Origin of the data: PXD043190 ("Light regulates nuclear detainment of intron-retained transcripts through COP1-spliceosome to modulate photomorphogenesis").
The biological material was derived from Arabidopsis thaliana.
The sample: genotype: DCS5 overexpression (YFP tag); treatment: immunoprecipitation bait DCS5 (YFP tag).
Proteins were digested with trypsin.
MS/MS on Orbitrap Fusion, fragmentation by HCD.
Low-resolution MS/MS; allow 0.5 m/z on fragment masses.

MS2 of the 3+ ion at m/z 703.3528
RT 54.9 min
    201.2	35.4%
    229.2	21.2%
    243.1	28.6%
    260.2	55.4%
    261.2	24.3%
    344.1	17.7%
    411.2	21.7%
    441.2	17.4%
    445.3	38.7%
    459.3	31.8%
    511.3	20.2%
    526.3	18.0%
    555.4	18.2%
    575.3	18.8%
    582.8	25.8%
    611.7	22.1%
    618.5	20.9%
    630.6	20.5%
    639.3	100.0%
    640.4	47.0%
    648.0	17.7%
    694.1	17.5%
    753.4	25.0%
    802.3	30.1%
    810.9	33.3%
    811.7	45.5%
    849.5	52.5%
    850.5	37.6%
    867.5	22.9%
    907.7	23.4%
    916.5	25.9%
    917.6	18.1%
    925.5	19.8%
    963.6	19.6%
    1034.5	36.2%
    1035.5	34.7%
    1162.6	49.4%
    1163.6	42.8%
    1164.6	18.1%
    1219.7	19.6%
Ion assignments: 639.3 = b5 or b13++, 260.2 = y2, 849.5 = b7, 1162.6 = b11, 1163.6 = b11 13C, 1034.5 = b10, 810.9 = b16++, 243.1 = b2-H2O or y2-NH3, 753.4 = b15++, 867.5 = b17++, 511.3 = b4, 1219.7 = b12, 963.6 = b9, 694.1 = b14-H2O++
Sequences that fit:
1. IM[Oxidation]IHQPLGGAQGGQTDIDIQ, 98%
Mods: oxidation on M2
Molecular formula: C89H146N26O31S
Precursor mass error: -0.1 ppm
Cleavages seen: 10 of 19
Observed mass: 2107.037 Da
Residues the ladder does not order: I1-H4, Q5-L7, G13-T15, I19-Q20